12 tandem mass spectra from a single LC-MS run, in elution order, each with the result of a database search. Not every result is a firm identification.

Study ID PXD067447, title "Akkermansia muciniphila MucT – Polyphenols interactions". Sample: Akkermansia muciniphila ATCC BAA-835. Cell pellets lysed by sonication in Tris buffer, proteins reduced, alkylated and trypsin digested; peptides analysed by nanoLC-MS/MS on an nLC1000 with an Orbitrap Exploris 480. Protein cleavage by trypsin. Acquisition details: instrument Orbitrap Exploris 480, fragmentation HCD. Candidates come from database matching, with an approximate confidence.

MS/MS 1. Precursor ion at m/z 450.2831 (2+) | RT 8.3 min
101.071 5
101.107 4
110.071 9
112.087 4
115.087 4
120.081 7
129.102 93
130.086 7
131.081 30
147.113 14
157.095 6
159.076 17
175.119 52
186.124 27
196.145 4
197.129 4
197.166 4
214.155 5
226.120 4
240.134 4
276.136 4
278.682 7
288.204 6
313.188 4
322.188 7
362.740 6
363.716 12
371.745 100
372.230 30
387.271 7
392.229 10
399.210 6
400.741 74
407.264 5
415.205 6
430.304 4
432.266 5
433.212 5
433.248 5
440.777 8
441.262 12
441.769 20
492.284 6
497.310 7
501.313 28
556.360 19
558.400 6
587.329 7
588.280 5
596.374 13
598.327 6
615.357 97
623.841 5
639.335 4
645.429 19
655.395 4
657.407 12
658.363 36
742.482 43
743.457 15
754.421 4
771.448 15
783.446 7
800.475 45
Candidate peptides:
  KNKPTRR 70%
  other 30%
Fragment assignments: 175.119 y1 | 441.769 precursor-NH3++ | 771.448 y6 | 657.407 y5 | 432.266 y3 | 112.087 imm. R-NH3 | 754.421 y6-NH3 | 226.120 b2-NH3 | 101.107 a1
Likely also present: VGKNNVLR, charge 2, m/z 450.28; its peaks: 157.095 b2 | 288.204 y2 | 387.271 y3 | 501.313 y4 | 615.357 y5 | 743.457 y6 | 800.475 y7

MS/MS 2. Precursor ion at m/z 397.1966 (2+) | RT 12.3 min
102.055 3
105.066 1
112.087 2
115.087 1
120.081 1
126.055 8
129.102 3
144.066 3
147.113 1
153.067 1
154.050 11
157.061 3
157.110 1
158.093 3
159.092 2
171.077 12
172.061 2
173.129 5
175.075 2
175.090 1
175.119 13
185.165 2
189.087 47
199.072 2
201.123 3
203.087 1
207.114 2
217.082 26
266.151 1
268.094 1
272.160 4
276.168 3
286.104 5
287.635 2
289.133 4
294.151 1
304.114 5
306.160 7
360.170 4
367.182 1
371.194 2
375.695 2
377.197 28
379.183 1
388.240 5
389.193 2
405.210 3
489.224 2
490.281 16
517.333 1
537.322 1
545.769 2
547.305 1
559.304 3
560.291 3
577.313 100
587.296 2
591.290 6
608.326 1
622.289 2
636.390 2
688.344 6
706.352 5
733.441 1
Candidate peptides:
  SESLAMR 98%
Modifications: none
Monoisotopic mass: 792.3800 Da
Precursor error: -1.7 ppm
Protein match: Small ribosomal subunit protein uS7 (rpsG, B2UMU3)
Fragment assignments: 577.313 y5 | 189.087 a2 | 377.197 y3 | 217.082 b2 | 490.281 y4 | 175.119 y1 | 306.160 y2 | 688.344 y6-H2O | 286.104 b3-H2O | 304.114 b3 | 173.129 internal SL-CO | 706.352 y6 | 289.133 y2-NH3 | 360.170 y3-NH3 | 272.160 internal SLA | 201.123 internal SL | 102.055 imm. E | 158.093 y1-NH3 | 559.304 y5-H2O | 560.291 y5-NH3 | 199.072 b2-H2O | 112.087 imm. R-NH3 | 175.090 internal AM-CO | 203.087 internal AM | 157.110 y1-H2O

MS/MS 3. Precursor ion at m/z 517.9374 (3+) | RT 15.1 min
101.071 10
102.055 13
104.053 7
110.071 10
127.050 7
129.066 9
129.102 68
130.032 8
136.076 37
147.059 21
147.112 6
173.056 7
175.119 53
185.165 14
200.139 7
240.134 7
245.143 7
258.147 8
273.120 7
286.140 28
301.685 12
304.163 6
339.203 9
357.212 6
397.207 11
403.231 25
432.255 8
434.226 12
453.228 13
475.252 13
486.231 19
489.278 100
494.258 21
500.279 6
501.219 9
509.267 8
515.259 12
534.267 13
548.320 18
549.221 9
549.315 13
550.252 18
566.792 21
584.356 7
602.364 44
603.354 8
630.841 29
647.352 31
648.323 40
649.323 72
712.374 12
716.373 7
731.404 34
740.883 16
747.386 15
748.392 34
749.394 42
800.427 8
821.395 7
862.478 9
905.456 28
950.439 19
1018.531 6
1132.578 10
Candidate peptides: no confident match

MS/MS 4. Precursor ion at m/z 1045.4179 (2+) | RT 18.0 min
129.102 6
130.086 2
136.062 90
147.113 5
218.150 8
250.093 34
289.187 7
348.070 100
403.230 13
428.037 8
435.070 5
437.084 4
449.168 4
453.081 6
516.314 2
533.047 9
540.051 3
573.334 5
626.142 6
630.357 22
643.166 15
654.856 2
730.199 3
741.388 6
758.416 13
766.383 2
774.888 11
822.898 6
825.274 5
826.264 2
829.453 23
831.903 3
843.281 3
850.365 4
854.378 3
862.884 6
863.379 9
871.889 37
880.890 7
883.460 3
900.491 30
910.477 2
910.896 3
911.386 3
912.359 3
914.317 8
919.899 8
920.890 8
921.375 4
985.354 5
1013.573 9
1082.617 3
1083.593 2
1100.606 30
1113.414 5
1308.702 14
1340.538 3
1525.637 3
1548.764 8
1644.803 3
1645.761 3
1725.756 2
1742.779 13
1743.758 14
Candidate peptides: no peptide assigned

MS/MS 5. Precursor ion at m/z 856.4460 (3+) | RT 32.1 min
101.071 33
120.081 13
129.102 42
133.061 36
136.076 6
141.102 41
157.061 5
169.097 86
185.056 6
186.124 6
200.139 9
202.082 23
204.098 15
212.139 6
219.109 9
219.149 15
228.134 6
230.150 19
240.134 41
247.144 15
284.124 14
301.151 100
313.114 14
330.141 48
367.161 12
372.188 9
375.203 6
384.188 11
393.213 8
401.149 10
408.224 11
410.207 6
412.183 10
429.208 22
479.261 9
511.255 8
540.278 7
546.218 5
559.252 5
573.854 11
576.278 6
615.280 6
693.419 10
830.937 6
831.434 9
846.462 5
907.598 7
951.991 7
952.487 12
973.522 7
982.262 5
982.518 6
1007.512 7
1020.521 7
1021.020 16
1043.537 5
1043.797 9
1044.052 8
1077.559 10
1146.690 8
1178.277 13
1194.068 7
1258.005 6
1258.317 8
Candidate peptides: not identified

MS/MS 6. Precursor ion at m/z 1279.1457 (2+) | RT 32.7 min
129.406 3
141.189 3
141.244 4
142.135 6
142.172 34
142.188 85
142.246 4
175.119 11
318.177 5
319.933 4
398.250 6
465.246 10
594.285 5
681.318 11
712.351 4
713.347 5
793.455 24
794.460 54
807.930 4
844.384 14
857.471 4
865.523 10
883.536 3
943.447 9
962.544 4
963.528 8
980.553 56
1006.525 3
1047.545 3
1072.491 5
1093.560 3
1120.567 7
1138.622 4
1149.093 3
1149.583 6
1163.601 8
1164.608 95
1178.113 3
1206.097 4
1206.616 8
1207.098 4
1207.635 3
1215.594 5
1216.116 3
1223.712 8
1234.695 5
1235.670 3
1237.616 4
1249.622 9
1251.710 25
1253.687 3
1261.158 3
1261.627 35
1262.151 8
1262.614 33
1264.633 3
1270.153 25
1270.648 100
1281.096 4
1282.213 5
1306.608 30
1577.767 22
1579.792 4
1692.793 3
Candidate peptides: no reliable match

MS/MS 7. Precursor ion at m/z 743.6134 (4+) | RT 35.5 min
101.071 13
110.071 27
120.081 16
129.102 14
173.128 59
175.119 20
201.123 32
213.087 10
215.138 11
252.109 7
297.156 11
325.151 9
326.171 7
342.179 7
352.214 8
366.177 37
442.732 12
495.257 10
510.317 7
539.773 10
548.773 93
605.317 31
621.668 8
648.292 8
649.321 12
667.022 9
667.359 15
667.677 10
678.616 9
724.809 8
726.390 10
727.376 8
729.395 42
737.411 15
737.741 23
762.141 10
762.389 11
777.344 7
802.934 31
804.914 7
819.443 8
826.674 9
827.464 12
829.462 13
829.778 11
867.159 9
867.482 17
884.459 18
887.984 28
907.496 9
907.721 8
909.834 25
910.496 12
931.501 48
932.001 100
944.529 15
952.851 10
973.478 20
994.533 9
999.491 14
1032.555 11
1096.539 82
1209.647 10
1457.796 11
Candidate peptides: no reliable match

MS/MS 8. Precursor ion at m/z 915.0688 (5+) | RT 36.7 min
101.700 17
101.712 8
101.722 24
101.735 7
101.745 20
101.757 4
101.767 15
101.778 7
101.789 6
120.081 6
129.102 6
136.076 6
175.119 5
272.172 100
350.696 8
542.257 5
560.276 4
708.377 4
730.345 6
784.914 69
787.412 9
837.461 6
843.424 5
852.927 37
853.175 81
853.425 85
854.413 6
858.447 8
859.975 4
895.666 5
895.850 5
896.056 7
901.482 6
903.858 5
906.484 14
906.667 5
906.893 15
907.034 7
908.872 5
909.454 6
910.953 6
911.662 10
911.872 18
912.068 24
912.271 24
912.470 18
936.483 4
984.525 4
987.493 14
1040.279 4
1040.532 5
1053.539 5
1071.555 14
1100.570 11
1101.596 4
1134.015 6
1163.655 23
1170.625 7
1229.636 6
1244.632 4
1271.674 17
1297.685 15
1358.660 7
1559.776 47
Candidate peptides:
  SLHTLNIRLDFPYRTGFTHGAFRPENDALASLMEQRPGSR 60%
  other 40%
Fragment assignments: 1163.655 b10 | 911.662 precursor-NH3^5 | 350.696 y6++ | 120.081 imm. F | 136.076 imm. Y | 175.119 y1 | 708.377 y13++
Likely also present: FDPTVTVSFHLTVDPR, charge 2, m/z 915.97; its peaks: 272.172 y2 | 837.461 y7 | 984.525 y8 | 1071.555 y9 | 1170.625 y10 | 1244.632 b11 | 1271.674 y11 | 1559.776 b14

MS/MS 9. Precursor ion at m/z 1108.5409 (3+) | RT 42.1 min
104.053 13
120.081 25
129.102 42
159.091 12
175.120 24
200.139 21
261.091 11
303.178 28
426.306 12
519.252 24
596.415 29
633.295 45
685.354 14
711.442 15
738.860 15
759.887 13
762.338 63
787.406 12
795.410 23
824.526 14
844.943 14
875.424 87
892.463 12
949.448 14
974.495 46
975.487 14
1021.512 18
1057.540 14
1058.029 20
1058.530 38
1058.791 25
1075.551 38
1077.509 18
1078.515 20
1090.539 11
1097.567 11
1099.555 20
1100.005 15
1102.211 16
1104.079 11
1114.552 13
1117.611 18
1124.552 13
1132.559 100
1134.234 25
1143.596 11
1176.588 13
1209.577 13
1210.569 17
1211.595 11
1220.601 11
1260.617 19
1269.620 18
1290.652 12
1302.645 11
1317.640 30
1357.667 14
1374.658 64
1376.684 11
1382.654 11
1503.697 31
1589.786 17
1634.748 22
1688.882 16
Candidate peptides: unassigned
A peptide near this m/z would explain some peaks: AKILGIDLGTTNSCMAVMEGGQGTVLENSEGAR, charge 3, m/z 1108.21; its peaks: 175.120 y1 | 200.139 b2 | 303.178 y3 | 426.306 b4 | 519.252 y5 | 596.415 b6 | 633.295 y6 | 711.442 b7 | 762.338 y7 | 824.526 b8 | 875.424 y8 | 974.495 y9 | 1132.559 y11 | 1260.617 y12 | 1317.640 y13 | 1374.658 y14 | 1503.697 y15 | 1634.748 y16

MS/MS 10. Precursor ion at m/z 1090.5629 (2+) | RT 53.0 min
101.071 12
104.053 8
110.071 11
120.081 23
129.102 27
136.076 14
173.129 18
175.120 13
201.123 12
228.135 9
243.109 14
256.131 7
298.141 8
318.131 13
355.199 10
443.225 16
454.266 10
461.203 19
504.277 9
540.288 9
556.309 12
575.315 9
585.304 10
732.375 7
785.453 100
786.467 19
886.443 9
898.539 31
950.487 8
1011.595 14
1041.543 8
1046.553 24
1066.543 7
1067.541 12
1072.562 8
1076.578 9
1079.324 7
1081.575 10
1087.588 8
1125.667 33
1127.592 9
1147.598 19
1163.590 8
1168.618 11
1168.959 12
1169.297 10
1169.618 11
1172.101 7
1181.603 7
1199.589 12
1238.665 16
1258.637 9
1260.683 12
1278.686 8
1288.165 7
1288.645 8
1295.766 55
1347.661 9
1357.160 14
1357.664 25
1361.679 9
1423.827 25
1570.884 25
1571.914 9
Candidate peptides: none found

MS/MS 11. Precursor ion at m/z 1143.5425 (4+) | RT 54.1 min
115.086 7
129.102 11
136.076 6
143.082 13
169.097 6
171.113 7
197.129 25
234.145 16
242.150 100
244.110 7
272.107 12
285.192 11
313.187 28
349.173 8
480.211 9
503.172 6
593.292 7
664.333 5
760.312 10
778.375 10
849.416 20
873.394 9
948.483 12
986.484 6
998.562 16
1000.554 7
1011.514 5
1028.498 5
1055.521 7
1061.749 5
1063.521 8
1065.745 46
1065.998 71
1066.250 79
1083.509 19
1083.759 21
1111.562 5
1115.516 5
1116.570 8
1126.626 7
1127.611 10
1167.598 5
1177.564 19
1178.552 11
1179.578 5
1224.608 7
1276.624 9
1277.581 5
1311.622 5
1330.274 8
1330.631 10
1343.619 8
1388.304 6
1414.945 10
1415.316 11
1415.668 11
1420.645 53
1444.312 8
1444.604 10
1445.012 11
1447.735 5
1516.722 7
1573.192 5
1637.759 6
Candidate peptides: unknown

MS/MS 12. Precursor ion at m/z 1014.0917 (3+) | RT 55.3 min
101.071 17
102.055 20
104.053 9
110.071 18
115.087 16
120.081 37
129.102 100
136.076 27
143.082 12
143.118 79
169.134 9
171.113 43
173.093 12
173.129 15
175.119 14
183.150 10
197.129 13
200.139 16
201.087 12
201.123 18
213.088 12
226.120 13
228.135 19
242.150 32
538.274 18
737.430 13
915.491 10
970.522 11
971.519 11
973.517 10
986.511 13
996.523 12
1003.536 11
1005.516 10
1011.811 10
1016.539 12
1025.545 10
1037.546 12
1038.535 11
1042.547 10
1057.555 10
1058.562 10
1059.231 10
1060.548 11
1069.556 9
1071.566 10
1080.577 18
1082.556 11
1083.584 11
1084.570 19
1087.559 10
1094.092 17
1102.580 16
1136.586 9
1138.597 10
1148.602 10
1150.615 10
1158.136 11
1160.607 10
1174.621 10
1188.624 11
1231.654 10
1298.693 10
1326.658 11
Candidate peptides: no peptide assigned